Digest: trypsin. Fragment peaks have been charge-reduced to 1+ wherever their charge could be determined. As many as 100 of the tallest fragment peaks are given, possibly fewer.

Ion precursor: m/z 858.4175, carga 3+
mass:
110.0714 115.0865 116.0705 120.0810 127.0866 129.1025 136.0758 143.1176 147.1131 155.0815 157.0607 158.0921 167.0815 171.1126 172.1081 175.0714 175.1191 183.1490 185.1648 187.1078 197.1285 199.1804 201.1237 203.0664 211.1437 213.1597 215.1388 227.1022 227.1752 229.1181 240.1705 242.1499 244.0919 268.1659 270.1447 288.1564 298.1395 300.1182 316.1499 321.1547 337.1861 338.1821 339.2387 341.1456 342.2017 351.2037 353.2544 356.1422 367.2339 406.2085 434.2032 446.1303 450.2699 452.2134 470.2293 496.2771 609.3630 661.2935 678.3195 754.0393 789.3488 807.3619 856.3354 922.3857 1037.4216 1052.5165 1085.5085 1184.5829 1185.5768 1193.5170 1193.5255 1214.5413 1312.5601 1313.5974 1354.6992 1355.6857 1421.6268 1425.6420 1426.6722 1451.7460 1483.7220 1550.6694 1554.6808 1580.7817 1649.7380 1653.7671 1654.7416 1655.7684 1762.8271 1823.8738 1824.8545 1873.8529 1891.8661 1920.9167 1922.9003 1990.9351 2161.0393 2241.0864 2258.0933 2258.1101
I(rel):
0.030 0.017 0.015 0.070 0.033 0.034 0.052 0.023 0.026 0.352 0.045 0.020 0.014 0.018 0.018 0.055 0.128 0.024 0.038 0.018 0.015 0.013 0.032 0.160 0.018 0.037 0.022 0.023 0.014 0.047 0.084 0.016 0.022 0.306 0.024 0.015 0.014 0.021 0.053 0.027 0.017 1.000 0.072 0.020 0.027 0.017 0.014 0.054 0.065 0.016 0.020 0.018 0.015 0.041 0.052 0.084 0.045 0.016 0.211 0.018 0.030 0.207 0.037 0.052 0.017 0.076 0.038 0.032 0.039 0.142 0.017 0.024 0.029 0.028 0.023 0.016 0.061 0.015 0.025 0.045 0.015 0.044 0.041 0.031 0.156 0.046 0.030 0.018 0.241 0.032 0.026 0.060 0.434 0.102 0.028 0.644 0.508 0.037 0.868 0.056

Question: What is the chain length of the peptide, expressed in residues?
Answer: 22 residues in total.

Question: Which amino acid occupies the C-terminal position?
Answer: Arginine, i.e. R.

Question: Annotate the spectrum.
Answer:
y1 175.12
y2 338.18
y5 678.32
y6 807.36
y7 922.39
y8 1037.42
y9 1193.52
y11 1421.63
y12 1550.67
y13 1649.74
y14 1762.83
y15 1891.87
y16 1990.94
y17++ 1052.52
y18 2161.04
y19 2258.09
b2 203.07
b3 316.15
b5 470.23
y1-NH3 158.09
y2-NH3 321.15
y5-NH3 661.29
y6-H2O 789.35
y15-H2O 1873.85
b3-H2O 298.14
b5-H2O 452.21
a2 175.07
a3 288.16
int(PG-CO) 127.09
int(GI-CO) 143.12
int(PG) 155.08
int(GI) 171.11
int(LP-CO) 183.15
int(IV-CO) 185.16
int(DL-CO) 201.12
int(LP) 211.14
int(IV) 213.16
int(EP) 227.10
int(DL) 229.12
int(QD) 244.09
int(LPG) 268.17
int(PQD) 341.15
int(IVE) 342.20
int(PGIV) 367.23
int(PGIVE) 496.28
int(PGIVEI) 609.36
immonium Y 136.08

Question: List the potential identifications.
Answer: SDLPGIVEIVELDRDDEPQDYR 99%

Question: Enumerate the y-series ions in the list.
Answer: y1, y2, y5, y6, y7, y8, y9, y11, y12, y13, y14, y15, y16, y17, y18 and y19.

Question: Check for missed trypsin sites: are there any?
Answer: Cleavage did not occur after R14; the total is 1.

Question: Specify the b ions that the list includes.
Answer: b2, b3 and b5.

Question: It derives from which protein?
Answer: SFRICE_014572 (SFRICE_014572, A0A2H1V8Z8, Spodoptera frugiperda), residues 296 to 317.